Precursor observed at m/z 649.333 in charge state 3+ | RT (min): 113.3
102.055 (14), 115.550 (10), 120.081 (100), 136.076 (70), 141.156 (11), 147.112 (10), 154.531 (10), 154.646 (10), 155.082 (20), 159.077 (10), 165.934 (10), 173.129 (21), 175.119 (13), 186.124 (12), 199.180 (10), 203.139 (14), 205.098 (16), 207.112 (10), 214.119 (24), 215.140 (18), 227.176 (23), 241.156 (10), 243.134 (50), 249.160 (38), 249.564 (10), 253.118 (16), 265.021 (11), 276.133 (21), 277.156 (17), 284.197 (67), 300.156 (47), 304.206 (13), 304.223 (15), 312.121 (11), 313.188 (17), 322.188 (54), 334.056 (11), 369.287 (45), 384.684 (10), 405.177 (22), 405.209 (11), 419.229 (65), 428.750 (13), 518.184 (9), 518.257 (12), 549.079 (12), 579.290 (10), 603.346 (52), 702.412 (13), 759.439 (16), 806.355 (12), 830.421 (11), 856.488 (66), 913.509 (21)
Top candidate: LYEAEEANLGPGVSIVER (strong)
Modified residues: none; Elemental formula: C85H136N22O30; Monoisotopic mass: 1944.9793 Da; Explained intensity: 28%; Cleavages seen: 8 of 17; Source protein: Laminin subunit beta-1 (LAMB1, P07942); Position in protein: 556-573; Protein's organism: Homo sapiens; Precursor neutral mass: 1944.977 Da; Termini: one end was not made by the enzyme
Peak annotations:
- y1, 175.119
- y5, 603.346
- y6, 702.412
- y7, 759.439
- y8, 856.488
- y8(2+), 428.750
- y9, 913.509
- b2, 277.156
- b7, 806.355
- a2, 249.160
- immonium E, 102.055
- immonium Y, 136.076

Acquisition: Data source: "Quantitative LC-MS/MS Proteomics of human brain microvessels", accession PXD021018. The sample material stems from Homo sapiens. Recorded for this sample: material: brain microvessels; extract: tryptic peptides (FASP). The protease used was trypsin. Acquisition details: instrument Q Exactive HF, fragmentation HCD.